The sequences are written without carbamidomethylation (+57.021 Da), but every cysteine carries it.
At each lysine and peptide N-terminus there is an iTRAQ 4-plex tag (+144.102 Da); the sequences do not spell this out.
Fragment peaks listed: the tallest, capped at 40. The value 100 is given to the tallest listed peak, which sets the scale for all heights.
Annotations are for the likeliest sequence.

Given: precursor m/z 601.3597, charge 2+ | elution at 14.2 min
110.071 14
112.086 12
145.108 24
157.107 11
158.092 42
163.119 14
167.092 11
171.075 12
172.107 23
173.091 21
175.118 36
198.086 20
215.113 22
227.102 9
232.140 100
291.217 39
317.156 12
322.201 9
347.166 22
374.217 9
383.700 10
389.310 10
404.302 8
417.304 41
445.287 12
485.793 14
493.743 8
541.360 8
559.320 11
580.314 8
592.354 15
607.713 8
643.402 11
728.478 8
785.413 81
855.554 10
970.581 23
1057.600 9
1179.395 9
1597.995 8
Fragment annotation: 175.118 -> y(1), 232.140 -> y(2), 347.166 -> y(3), 559.320 -> y(5), 785.413 -> y(7), 417.304 -> b(1), 643.402 -> b(3), 855.554 -> b(5), 970.581 -> b(6), 485.793 -> b(6)^2, 157.107 -> y(1)-18, 158.092 -> y(1)-17, 215.113 -> y(2)-17, 389.310 -> a(1), 592.354 -> precursor-18^2, 227.102 -> int(PE), 112.086 -> immonium R-17, 145.108 -> tag ion
Hits:
- KPELVN[+0.9840]GR, 99%
Mods: deamidation on N6; Formula: C47[13C]6H92N14[15N]2O15; Matched intensity: 64%; Cleavages seen: 5 of 7; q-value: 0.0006; Protein match: C4b-binding protein alpha chain (C4BPA, P04003); Residues: 486-493; Order not fixed by the main ion series: P2-E3, L4-V5

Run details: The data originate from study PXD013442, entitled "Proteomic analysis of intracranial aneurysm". The sample material stems from Homo sapiens. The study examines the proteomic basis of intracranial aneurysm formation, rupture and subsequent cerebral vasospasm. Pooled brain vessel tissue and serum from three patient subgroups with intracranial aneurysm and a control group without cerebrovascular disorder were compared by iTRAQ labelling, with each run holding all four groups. Proteolysis was carried out with trypsin. Tandem mass spectra were obtained on LTQ Orbitrap by means of HCD fragmentation.